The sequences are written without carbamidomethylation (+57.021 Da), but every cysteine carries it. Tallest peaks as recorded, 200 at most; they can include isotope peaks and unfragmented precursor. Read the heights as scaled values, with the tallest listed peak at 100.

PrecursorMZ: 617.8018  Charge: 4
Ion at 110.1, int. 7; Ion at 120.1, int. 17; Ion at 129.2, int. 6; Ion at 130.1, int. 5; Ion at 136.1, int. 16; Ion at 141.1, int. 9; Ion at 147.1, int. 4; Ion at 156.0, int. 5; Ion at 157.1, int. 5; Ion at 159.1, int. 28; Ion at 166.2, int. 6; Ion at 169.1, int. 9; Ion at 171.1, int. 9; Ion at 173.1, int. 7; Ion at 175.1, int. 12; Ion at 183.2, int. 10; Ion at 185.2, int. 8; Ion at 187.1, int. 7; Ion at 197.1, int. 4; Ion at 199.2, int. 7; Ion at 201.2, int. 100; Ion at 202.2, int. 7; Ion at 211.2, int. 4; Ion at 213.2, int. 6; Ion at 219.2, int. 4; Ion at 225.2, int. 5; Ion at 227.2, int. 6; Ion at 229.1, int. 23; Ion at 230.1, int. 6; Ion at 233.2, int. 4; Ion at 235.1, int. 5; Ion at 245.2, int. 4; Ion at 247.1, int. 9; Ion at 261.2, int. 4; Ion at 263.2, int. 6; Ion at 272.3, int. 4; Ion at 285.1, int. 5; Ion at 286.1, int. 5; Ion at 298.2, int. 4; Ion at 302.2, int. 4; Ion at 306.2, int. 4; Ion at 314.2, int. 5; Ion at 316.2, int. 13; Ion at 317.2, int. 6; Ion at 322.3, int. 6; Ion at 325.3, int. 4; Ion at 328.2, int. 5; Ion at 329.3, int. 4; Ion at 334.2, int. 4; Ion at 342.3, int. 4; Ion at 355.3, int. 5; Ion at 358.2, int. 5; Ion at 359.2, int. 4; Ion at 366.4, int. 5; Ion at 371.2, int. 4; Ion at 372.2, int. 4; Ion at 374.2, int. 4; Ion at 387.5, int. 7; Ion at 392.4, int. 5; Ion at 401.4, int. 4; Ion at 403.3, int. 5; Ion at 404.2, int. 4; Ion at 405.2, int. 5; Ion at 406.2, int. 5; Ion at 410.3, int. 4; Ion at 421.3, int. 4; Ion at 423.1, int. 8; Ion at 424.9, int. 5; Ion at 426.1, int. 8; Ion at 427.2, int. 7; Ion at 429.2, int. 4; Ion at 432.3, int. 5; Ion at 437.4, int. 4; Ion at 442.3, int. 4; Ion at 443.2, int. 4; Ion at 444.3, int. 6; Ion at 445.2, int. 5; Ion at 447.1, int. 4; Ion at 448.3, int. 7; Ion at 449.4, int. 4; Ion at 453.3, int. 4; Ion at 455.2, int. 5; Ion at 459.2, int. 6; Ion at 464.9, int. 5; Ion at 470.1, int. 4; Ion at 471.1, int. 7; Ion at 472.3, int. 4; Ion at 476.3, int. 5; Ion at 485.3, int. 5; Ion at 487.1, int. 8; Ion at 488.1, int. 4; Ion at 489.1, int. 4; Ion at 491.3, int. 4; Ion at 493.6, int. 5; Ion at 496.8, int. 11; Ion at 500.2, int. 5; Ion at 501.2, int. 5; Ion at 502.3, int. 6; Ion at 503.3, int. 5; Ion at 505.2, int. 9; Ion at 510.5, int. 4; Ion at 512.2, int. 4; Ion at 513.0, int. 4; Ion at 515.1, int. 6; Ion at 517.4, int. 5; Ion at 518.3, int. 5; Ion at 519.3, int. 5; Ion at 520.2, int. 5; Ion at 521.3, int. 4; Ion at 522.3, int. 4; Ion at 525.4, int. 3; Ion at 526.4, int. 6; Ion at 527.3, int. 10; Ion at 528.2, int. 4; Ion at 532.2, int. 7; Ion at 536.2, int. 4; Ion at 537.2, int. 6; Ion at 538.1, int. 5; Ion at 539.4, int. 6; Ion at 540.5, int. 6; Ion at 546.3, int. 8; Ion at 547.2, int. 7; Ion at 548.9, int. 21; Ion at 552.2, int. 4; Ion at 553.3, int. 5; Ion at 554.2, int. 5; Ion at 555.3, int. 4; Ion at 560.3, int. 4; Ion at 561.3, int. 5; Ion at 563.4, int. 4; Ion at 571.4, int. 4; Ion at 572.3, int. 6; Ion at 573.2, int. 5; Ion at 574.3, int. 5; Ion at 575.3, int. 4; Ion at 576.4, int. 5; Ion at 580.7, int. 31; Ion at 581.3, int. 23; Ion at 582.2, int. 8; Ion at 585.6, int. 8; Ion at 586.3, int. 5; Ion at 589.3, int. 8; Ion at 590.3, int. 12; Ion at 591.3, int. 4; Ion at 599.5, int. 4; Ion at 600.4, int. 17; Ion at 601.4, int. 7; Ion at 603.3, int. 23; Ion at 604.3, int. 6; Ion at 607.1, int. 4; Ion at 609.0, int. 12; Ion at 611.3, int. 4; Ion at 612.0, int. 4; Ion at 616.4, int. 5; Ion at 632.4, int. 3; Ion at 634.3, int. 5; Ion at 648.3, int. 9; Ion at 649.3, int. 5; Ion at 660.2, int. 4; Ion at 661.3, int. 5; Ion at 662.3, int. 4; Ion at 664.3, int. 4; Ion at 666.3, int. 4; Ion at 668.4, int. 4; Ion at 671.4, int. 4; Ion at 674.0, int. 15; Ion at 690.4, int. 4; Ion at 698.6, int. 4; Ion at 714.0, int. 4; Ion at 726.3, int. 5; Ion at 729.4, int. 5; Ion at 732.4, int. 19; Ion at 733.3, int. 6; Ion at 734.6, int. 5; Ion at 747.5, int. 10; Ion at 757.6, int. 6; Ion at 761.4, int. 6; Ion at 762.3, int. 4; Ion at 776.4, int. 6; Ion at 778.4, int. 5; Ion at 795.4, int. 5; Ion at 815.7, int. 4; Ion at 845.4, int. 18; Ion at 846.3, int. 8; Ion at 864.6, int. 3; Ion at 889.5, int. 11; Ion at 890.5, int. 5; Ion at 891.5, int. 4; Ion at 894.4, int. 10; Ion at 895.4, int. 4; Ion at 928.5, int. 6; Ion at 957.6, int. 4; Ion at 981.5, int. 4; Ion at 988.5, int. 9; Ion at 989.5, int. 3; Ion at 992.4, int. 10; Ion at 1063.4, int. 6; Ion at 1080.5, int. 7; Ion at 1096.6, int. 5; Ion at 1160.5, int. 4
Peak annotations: y1 at 175.1 | y2 at 322.3 | y3 at 459.2 | y4 at 546.3 | y5 at 603.3 | y6 at 732.4 | y7 at 845.4 | y8 at 992.4 | y8^2+ at 496.8 | y10 at 1160.5 | y10^2+ at 580.7 | y11^2+ at 674.0 | b2 at 229.1 | b3 at 328.2 | b4 at 491.3 | a2 at 201.2 | imm(H) at 110.1 | imm(F) at 120.1 | imm(Y) at 136.1 | imm(W) at 159.1 | y5 M+1 at 604.3 | y6 M+1 at 733.3 | y7 M+1 at 846.3
Candidate: DIVYFHSLFWPAM[Oxidation]LEGSHFR - 99%
Modifications: oxidation on M13
Mass error: -0.1 ppm
Intensity explained: 28%
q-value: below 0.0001
Measured neutral mass: 2467.178 Da

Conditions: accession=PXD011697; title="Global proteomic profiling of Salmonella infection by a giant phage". The origin of the sample is Salmonella phage SPN3US. The sample: material: cells; medium: M9CA medium with glucose. The enzyme used for digestion was trypsin. These spectra were measured on Orbitrap Fusion Lumos. Expect fragment mass errors of up to 0.5 m/z.